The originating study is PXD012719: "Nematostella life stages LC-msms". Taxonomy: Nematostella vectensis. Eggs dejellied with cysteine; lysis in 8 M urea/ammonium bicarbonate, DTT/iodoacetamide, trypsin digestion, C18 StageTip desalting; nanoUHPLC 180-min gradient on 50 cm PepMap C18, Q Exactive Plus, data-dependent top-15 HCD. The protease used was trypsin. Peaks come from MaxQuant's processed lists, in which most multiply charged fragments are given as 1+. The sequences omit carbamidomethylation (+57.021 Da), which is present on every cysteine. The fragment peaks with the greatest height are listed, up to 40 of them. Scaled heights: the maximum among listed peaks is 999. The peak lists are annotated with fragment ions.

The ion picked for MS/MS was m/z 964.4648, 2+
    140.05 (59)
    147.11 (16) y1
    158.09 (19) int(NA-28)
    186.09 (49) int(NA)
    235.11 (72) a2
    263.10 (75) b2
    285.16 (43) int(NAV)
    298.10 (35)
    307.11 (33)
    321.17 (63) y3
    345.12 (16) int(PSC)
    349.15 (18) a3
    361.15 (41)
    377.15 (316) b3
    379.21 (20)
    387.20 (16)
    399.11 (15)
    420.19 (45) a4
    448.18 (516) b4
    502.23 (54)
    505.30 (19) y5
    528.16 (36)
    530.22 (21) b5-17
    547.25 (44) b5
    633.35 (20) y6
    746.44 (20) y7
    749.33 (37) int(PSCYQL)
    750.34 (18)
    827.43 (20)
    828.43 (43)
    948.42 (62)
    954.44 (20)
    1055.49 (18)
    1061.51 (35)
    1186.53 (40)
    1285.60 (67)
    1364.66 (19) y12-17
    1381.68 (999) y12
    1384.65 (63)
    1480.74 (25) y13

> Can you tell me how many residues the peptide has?
Its length is 17 residues.

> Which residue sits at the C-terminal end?
That is lysine (K).

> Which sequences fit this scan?
DFNAVPSCYQLQAISSK
ID confidence: high

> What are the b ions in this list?
b2, b3, b4 and b5.

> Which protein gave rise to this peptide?
NACHT domain-containing protein (NEMVEDRAFT_v1g94204, A7RUS0), residues 124 to 140.

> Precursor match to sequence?
The calculated m/z is 964.4646, so the error is +0.3 ppm.

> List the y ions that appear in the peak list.
y1, y3, y5, y6, y7, y12 and y13.